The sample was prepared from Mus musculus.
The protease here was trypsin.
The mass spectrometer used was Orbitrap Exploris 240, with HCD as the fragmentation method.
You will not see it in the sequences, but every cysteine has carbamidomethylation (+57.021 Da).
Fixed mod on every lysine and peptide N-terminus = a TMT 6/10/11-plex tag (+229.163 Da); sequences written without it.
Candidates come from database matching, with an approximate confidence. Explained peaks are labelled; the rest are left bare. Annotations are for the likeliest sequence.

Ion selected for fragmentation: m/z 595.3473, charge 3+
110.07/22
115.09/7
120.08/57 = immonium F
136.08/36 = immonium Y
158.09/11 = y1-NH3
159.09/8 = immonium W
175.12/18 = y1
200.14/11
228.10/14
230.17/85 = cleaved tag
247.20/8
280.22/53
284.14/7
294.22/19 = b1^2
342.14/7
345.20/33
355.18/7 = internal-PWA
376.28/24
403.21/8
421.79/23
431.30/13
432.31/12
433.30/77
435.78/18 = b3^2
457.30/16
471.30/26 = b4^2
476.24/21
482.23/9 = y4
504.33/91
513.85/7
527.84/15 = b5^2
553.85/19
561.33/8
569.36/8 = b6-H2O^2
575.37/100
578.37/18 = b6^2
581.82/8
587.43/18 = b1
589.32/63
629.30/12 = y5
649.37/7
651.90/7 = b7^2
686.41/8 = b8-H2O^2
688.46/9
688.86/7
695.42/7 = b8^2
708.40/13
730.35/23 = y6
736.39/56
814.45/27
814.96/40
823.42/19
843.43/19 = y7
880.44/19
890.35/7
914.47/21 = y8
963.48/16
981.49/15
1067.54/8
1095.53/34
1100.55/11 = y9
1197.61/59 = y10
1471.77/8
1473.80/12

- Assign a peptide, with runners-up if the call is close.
  * KPWALTFSYGR: 99%

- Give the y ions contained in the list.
  y1, y4, y5, y6, y7, y8, y9 and y10.

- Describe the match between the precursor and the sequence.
  The deviation from the calculated m/z of 595.3468 is +0.8 ppm.

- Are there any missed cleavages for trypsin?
  Zero.